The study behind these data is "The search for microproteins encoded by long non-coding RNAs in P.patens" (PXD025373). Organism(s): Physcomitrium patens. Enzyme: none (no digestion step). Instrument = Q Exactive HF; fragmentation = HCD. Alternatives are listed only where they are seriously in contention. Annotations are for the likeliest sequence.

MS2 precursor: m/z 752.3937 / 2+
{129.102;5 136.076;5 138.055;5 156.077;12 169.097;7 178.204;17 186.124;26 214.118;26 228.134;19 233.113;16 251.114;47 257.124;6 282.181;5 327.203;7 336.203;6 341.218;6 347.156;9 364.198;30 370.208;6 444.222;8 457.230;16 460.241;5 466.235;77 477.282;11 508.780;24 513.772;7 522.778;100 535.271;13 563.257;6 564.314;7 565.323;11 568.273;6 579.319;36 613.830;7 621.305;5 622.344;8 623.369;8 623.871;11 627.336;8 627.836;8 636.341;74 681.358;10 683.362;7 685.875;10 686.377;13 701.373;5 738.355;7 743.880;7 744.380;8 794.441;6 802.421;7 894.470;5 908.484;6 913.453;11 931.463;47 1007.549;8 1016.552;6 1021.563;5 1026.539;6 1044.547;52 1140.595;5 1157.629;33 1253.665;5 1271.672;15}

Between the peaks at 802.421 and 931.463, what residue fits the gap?
The gap is 129.042, which matches glutamate (E), residue mass 129.043.

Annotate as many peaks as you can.
b9++ 522.778, b8++ 466.235, b11++ 636.341, b9 1044.547, b2 251.114, b8 931.463, b10++ 579.319, b10 1157.629, b3 364.198, int NV-CO 186.124, int NV 214.118, int LN 228.134, y2 233.113, b8-H2O++ 457.230, b11 1271.672, b12++ isotope 686.377, b4 477.282, b8-H2O 913.453, b12++ 685.875, y3 347.156, y11++ isotope 627.836, precursor-NH3++ isotope 744.380, y11++ 627.336, b9-H2O++ 513.772, precursor-NH3++ 743.880, int LNV 327.203, b5 564.314, b6-H2O 683.362, b7 802.421, int ILN 341.218, a9 1016.552, a3 336.203, b9-H2O 1026.539, b6 701.373, y10 1140.595, y11 1253.665, y4 460.241

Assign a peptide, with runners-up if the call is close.
1) [Acetyl]-AHIISHTEILNVD, probability 0.99

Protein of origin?
Bet v I/Major latex protein domain-containing protein (LOC112284867, A0A7I4E8Q7), residues 2 to 14.

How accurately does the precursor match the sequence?
Calculation gives m/z 752.3937, hence an error of 0.0 ppm.

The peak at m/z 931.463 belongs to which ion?
m/z 931.463 is due to b8, that is, the first 8 residues (AHIISHTE), charge 1+.